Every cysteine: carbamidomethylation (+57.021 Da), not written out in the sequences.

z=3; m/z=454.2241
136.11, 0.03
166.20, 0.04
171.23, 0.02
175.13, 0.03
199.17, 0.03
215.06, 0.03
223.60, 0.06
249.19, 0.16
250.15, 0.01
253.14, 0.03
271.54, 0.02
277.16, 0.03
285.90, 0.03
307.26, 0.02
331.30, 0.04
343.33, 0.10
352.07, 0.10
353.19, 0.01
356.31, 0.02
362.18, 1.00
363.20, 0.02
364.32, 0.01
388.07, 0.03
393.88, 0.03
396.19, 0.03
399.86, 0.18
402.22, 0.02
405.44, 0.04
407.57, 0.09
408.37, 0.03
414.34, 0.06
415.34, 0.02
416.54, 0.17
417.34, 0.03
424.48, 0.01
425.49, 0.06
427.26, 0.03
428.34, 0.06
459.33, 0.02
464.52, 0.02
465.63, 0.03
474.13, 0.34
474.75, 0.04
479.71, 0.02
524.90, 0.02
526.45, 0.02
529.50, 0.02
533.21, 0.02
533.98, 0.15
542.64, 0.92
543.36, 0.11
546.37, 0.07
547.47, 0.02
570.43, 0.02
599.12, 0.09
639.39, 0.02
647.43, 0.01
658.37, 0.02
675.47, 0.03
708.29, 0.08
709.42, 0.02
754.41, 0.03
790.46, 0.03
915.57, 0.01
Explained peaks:
175.13,y1 +R
331.30,y2 +R
166.20,y2++
352.07,y6++
416.54,y7++ +E
474.13,y8++ +D
542.64,y9++ +H
362.18,y9+++
599.12,y10++ +L
399.86,y10+++
277.16,b2 +YL
414.34,b3 +H
658.37,b5 +DE
343.33,y6-H2O++
407.57,y7-H2O++
533.98,y9-H2O++
249.19,a2
415.34,b3 isotope
Peptide matches: {"YLHDESGLN[Deamidated]RR": "95%"}
PTMs: deamidation on N9 | Molecular formula: C57H89N19O20 | Calculated mass: 1359.6531 Da | Error: -1.9 ppm | Cleavages seen: 7 of 10 | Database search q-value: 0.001 | Neutral mass: 1359.650 Da | Order not shown by the fragments: S6-N9

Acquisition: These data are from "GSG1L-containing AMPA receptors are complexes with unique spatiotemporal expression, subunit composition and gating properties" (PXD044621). Biological source: Rattus norvegicus. Experimental condition: material: brain membranes; extract: affinity purified protein complexes, in-gel tryptic digest. Proteolysis was carried out with trypsin. For these measurements the instrument was LTQ Orbitrap Elite. MS2 resolution: low (0.5 m/z tolerance).